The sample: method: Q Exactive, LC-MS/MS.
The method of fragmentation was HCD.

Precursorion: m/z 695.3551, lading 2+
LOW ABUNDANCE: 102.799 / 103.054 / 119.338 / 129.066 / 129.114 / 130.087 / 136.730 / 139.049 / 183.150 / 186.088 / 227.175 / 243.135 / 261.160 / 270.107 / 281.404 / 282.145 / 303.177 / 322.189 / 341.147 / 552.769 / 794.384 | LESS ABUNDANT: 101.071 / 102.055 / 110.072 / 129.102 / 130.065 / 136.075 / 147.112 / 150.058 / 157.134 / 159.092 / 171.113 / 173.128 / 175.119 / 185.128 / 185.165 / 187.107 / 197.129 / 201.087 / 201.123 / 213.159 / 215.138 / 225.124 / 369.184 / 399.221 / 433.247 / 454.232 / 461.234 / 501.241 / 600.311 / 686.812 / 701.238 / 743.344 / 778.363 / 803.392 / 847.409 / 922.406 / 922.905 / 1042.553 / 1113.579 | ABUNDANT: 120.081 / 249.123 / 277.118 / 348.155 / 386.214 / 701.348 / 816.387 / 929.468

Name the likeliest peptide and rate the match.
FEAILDTVDPNR (firm)

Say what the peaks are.
y1 at 175.119, y3 at 386.214, y4 at 501.241, y5 at 600.311, y7 at 816.387, y8 at 929.468, y9 at 1042.553, y10 at 1113.579, b2 at 277.118, b3 at 348.155, b4 at 461.234, y3-NH3 at 369.184, a2 at 249.123, a4 at 433.247, internal AI-CO at 157.134, internal TV-CO at 173.128, internal AI at 185.128, internal EA at 201.087, internal TV at 201.123, internal IL at 227.175, E immonium at 102.055, F immonium at 120.081, R immonium at 129.114

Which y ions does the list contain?
y1, y3, y4, y5, y7, y8, y9 and y10.